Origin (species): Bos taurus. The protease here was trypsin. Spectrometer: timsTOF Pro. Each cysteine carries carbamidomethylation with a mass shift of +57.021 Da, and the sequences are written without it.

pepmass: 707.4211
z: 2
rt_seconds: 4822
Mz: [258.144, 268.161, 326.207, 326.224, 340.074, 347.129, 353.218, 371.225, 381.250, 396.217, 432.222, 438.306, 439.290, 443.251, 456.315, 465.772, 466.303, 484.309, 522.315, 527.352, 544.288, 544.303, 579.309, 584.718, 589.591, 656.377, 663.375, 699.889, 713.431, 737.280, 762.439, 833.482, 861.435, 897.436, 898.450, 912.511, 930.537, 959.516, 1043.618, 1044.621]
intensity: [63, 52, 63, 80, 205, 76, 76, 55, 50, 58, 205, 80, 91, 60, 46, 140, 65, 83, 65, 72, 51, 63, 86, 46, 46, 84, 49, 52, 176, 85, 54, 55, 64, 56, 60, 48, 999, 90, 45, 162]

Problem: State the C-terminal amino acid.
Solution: The residue is lysine (K).

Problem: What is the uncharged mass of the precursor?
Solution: Subtract 1.00728 from the m/z and multiply the result by 2: 1412.828 Da.

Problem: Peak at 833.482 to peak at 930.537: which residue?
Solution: Gap 97.055: proline (P), residue mass 97.053.

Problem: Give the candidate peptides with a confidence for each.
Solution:
  VGTLLPAVQFLQK (prob. 99%)

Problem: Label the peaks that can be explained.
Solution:
- y8, 930.537
- y8^2, 465.772
- b5, 484.309
- b4-H2O, 353.218
- b5-H2O, 466.303
- y9^2, 522.315
- b3, 258.144
- b4, 371.225
- y7, 833.482
- y6, 762.439
- internal-LPAV, 381.250
- y5, 663.375
- a5, 456.315
- y9, 1043.618

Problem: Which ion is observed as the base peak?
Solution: The ion observed at m/z 930.537 is y8. It represents the last 8 residues (PAVQFLQK), charge 1+.

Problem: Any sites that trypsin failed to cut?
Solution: Missed cleavages: none.

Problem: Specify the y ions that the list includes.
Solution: y5, y6, y7, y8 and y9.

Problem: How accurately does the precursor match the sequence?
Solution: The m/z calculates to 707.4268, so the error is -8.1 ppm.